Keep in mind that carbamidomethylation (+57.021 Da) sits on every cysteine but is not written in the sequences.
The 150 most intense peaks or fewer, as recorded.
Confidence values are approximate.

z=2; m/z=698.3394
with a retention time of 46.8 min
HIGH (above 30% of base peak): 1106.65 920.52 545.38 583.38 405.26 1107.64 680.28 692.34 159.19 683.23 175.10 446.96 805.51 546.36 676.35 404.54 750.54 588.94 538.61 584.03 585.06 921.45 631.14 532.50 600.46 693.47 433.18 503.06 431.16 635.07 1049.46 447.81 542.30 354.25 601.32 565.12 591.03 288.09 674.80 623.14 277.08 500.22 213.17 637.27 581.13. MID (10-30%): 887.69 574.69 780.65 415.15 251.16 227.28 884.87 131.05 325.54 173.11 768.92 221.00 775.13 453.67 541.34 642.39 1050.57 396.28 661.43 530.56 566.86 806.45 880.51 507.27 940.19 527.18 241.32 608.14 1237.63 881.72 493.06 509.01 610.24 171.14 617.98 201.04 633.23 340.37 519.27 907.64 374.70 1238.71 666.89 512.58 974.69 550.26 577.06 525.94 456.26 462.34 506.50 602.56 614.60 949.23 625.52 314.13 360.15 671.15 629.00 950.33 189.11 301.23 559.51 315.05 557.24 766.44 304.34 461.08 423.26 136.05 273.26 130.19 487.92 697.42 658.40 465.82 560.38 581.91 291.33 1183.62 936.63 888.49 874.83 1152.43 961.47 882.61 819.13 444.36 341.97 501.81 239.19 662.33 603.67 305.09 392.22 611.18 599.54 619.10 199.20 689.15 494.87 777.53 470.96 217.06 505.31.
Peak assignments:
m/z 175.10: y1 +R
m/z 288.09: y2 +I
m/z 545.38: y4 +WA
m/z 692.34: y5 +F
m/z 805.51: y6 +L
m/z 920.52: y7 +D
m/z 1049.46: y8 +E
m/z 1106.65: y9 +G
m/z 1237.63: y10 +M
m/z 131.05: a2
m/z 693.47: y5 isotope
m/z 806.45: y6 isotope
m/z 921.45: y7 isotope
m/z 1050.57: y8 isotope
m/z 1107.64: y9 isotope
m/z 1238.71: y10 isotope
Sequence: ASMGEDLFWAIR, probability 85%
Modified residues: none | Formula: C63H94N16O18S | Calculated monoisotopic mass: 1394.6653 Da | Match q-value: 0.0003 | Neutral mass: 1394.664 Da | Residues the ladder does not order: A1-S2, W9-A10

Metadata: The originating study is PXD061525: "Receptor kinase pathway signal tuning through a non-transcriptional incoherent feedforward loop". Biological source: Arabidopsis thaliana. Sample details: treatment: CLE45 peptide; material: seedlings; dose: 20 nM; time: 2 h treatment; extract: anti-GFP immunoprecipitate, MAKR5 gel band 60-100 kDa. Enzymatic digestion was performed using trypsin. Mass spectrometer: Orbitrap Fusion. Expect fragment mass errors of up to 0.5 m/z.